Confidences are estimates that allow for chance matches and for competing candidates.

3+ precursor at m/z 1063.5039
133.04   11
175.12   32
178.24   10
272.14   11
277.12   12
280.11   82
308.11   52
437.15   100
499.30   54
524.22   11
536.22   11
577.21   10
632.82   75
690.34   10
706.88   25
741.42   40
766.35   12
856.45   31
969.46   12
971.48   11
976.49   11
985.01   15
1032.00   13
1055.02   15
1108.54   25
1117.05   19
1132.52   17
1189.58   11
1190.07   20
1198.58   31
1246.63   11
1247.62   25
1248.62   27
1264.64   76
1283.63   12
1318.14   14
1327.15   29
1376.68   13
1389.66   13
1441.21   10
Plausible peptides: {"C(cam)FEVSAVYGLGWGHVFN(deam)HRDDLEPINR": 0.99}
Mods: carbamidomethylation on C1 and deamidation on N17 | Chemical formula: C143H206N40O42S | Theoretical neutral mass: 3187.4934 Da | Bond coverage: 14 of 26 | Neutral mass: 3187.490 Da
Peak annotations:
175.12  y1
499.30  y4
741.42  y6
856.45  y7
971.48  y8
1264.64  y10
632.82  y10++
690.34  y11++
1032.00  y17++
1117.05  y19++
1198.58  y20++
1283.63  y22++
1327.15  y23++
1376.68  y24++
1441.21  y25++
308.11  b2
437.15  b3
536.22  b4
272.14  y2-NH3
1246.63  y10-H2O
1247.62  y10-NH3
1108.54  y19-NH3++
1189.58  y20-H2O++
1190.07  y20-NH3++
1318.14  y23-H2O++
133.04  a1
280.11  a2
277.12  internal-FE
524.22  internal-N(deam)HRD
1248.62  y10-NH3 isotope

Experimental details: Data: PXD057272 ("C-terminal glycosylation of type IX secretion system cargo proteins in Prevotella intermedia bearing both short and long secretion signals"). The biological material was derived from Prevotella intermedia ATCC 25611 = DSM 20706. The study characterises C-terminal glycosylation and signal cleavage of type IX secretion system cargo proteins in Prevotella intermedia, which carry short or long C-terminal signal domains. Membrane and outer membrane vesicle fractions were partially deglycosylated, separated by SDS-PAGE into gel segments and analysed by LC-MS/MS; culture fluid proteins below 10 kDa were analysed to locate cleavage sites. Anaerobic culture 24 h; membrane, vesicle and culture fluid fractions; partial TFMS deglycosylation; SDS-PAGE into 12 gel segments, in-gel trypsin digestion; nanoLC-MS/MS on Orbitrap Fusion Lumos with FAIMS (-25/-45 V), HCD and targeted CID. Conditions of this sample: strain: ATCC 25611; medium: brain-heart infusion and tryptic soy broth with hemin, vitamin K and cysteine; time: 24 h growth. Proteolysis: trypsin. Instrument: Orbitrap Fusion Lumos.